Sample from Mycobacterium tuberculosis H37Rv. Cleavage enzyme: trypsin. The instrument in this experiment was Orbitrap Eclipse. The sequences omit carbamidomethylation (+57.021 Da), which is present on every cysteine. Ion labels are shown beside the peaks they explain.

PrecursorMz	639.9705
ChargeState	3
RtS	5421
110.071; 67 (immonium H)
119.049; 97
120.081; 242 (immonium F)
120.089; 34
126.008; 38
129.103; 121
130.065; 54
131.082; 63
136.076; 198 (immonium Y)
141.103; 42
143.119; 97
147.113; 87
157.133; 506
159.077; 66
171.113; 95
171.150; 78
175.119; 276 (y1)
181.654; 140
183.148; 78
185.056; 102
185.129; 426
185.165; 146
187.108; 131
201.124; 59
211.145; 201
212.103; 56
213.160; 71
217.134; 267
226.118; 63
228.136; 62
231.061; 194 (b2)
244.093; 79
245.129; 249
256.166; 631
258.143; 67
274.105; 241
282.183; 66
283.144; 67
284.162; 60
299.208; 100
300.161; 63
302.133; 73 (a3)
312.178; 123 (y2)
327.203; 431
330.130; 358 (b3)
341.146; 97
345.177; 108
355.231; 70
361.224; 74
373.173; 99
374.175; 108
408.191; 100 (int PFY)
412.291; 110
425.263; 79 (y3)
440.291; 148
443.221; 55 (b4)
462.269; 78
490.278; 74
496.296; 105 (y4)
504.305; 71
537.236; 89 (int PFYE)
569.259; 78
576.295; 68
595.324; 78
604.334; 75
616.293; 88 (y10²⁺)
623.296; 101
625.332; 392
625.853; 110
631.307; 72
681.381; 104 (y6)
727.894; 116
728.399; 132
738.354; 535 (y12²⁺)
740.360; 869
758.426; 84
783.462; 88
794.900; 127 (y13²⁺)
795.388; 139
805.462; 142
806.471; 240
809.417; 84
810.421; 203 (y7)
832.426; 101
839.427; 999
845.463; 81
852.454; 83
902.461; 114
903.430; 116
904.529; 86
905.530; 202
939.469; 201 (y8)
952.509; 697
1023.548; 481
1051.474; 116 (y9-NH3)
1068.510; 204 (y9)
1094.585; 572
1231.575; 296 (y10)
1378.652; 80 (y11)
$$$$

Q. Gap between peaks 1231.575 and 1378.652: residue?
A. Spacing 147.077 -> phenylalanine (F), residue mass 147.068.

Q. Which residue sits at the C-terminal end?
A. Arginine, i.e. R.

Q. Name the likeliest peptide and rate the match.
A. DDVLPFYEEENAAIHR, 0.99
Further peaks fit a co-eluting peptide: ALAALVDYTVSR/2 at m/z 639.86, with b2 185.13, b3 256.17, b4 327.20, b5 440.29, y4 462.27, y5 625.33, y6 740.36, y7 839.43, y8 952.51, y9 1023.55, y10 1094.59